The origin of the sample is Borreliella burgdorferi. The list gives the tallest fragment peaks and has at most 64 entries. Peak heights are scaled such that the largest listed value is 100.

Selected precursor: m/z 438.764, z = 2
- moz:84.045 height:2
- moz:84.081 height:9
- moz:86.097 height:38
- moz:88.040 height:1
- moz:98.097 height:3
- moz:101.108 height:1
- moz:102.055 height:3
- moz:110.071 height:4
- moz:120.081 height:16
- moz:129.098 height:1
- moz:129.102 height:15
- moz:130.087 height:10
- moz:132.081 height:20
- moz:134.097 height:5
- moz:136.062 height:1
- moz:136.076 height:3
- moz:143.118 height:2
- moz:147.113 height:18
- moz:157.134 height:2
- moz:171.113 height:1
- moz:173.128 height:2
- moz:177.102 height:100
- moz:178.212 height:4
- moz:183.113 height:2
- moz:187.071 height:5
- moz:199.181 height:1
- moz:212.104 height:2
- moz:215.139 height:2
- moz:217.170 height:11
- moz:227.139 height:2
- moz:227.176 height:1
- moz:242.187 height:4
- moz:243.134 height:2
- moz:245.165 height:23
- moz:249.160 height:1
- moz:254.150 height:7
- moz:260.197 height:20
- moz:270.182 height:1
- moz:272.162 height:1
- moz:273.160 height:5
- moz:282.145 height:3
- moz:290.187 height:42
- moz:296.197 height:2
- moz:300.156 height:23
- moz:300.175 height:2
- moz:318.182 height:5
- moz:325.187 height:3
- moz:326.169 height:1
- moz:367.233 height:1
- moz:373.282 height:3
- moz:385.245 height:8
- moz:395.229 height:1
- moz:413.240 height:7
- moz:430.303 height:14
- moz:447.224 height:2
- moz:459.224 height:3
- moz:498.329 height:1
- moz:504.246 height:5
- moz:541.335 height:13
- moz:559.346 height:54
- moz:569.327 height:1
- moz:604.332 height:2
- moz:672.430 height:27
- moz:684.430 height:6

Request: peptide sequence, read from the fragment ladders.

Converting the precursor at m/z 438.764 (2+) to neutral mass gives 875.513 Da.

y ions in order from the C-terminus, measured from water plus a proton (19.018):
y1 147.113: +128.095 = K
y2 260.197: +113.084 = L/I
y3 373.282: +113.085 = L/I
y4 430.303: +57.021 = G
y5 559.346: +129.043 = E
What remains between the final y ion and the whole peptide (MH+)? 317.17 = an unassigned stretch

b ladder from the N-terminus, baseline proton = 1.007:
b? 318.182: +317.175 = an unassigned stretch
b? 447.224: +129.042 = E
b? 504.246: +57.022 = G
Going from the last b ion to the whole peptide (MH+ minus water): 354.26 = an unassigned stretch

These steps get as far as <gap 317.175>EGLLK, leaving the gaps open. L = Leu or Ile.

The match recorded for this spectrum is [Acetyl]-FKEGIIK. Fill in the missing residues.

The gap of 317.175 is [Acetyl]-FK, calculated 317.174.
Its calculated mass is 875.512 Da, and the precursor gives 875.513.

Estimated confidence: 0.99
Annotated peaks: 559.35: y_5, 290.19: a_2, 86.10: immonium L/I, 300.16: internal EGI, 260.20: y_2, 147.11: y_1, 120.08: immonium F, 129.10: y_1-H2O, 430.30: y_4, 541.34: y_5-H2O, 130.09: y_1-NH3, 84.08: immonium K-NH3, 413.24: internal EGII, 504.25: b_4, 318.18: b_2, 187.07: internal EG, 242.19: y_2-H2O, 373.28: y_3, 102.06: immonium E, 282.15: internal EGI-H2O, 447.22: b_3, 84.05: immonium E-H2O, 300.18: b_2-H2O, 143.12: internal GI-CO, 101.11: immonium K, 227.18: internal II, 171.11: internal GI, 199.18: internal II-CO